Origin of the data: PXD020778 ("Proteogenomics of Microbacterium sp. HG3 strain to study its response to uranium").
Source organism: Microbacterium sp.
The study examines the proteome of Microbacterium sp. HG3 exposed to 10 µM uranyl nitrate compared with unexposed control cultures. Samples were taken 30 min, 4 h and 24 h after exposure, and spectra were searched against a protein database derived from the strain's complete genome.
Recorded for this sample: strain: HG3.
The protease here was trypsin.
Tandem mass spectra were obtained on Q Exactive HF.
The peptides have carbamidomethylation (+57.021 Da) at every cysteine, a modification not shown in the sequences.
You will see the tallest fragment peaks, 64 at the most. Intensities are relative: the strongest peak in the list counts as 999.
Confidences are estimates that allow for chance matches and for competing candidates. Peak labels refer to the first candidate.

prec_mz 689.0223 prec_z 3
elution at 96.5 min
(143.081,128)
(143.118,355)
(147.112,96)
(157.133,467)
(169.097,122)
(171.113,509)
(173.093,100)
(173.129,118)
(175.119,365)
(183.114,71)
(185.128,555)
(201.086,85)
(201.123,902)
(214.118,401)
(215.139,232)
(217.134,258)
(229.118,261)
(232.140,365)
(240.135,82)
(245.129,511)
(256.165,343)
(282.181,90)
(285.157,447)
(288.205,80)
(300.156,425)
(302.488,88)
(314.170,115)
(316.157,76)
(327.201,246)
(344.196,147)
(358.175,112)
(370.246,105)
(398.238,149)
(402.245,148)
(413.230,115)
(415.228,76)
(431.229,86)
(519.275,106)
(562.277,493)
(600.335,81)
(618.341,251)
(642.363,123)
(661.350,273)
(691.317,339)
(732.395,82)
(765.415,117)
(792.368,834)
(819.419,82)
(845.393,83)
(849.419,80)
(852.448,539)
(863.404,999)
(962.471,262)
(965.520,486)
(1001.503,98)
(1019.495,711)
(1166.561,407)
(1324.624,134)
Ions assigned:
- y8, 863.404
- y7, 792.368
- y10, 1019.495
- b2, 185.128
- internal PF, 245.129
- y5, 562.277
- a2, 157.133
- internal AAAA, 285.157
- y11, 1166.561
- internal AAA, 214.118
- y1, 175.119
- y2, 232.140
- b3, 256.165
- y6, 691.317
- y9, 962.471
- internal PF-CO, 217.134
- b4, 327.201
- b5, 398.238
- y4, 402.245
- internal PFV, 344.196
- y13, 1324.624
- internal AA, 143.081
- b7, 642.363
- internal AP, 169.097
- a5, 370.246
- internal AT, 173.093
- internal PFVS, 431.229
- y8-H2O, 845.393
- internal AAP, 240.135
ID: IAAAAPFVSAFGVATECGIGR [secure]
Elemental formula: C92H145N25O27S; Observed mass: 2064.045 Da
Likely co-fragmented peptide: VAELLSFVGLSDK, charge 2, m/z 689.39; its peaks: y1 147.112, b2 171.113, b3 300.156, y5 519.275, y6 618.341, y7 765.415, y8 852.448